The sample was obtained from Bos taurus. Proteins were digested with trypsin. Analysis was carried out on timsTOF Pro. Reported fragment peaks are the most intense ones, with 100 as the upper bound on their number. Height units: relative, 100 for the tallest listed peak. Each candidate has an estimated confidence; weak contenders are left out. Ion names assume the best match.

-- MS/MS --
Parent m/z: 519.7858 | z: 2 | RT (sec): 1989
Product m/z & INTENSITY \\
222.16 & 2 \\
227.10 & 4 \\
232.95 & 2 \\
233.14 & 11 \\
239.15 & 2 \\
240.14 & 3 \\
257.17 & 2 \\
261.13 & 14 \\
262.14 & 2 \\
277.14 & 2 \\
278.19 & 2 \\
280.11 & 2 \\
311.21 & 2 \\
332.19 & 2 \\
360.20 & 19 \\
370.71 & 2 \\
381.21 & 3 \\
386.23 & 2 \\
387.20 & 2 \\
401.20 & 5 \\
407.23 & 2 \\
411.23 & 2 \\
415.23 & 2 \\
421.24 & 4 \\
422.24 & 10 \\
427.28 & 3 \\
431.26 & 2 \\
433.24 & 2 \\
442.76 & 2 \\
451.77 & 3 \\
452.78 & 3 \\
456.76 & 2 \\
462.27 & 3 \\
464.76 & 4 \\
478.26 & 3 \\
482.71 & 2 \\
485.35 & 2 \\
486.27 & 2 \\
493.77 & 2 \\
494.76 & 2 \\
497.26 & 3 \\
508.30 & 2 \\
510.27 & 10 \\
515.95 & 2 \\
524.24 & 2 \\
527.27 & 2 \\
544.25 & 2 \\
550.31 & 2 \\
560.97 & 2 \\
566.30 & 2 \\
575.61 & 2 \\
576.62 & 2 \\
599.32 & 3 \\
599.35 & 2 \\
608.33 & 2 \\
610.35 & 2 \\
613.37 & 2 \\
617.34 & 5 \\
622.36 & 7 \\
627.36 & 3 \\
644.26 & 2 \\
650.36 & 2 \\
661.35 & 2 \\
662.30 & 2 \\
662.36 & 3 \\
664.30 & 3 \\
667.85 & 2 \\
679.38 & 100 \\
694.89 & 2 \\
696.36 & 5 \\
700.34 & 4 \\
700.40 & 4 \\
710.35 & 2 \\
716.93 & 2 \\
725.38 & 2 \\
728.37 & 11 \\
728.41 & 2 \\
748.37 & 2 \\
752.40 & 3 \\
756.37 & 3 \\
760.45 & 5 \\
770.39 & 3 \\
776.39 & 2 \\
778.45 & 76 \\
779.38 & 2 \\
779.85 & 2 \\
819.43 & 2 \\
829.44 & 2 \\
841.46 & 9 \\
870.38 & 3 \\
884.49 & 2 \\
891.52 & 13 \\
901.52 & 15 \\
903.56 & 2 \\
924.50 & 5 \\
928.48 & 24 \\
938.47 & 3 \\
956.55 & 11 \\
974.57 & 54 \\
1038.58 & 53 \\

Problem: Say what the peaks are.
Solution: 679.38 y6; 778.45 y7; 360.20 b3; 261.13 b2; 891.52 y8; 422.24 y3; 622.36 y5; 760.45 y7-H2O; 617.34 b6; 599.32 b6-H2O; 381.21 y7-NH3 2+; 662.36 y6-NH3

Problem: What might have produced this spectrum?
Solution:
  M[Oxidation]LVGTVFQK: almost certain

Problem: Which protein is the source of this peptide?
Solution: Paraoxonase (PON1, Q2KIW1), residues 341 to 349.

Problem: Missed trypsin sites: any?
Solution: Missed cleavages: none.